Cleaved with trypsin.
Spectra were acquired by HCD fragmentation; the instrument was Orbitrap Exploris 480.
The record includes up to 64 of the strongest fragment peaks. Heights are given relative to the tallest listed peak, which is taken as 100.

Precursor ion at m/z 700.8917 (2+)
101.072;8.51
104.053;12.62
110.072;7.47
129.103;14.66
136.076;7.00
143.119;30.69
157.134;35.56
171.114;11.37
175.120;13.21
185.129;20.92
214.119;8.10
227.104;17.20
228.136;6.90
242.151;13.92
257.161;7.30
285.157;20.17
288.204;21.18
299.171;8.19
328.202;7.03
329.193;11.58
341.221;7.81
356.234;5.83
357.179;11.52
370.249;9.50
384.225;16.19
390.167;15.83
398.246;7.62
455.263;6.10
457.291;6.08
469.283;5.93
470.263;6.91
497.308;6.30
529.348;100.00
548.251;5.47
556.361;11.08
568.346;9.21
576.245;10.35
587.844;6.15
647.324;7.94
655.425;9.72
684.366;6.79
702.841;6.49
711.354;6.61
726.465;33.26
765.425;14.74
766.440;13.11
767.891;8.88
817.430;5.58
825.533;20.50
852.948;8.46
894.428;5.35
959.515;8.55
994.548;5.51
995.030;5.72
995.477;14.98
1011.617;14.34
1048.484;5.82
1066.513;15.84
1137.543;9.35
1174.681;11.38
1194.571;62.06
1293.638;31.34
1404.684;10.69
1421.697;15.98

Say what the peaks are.
y1+ +R 175.120
y3+ +PG 329.193
y4+ +K 457.291
y5+ +V 556.361
y6+ +V 655.425
y7+ +A 726.465
y8+ +V 825.533
y9+ +W 1011.617
y10+ +Y 1174.681
y10++ 587.844
b2+ +PE 227.104
b3+ +Y 390.167
b4+ +W 576.245
a4+ 548.251
imm. Y 136.076

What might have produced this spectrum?
PEYWVAVVKPGR
How sure: 0.99

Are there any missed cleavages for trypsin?
No missed cleavages.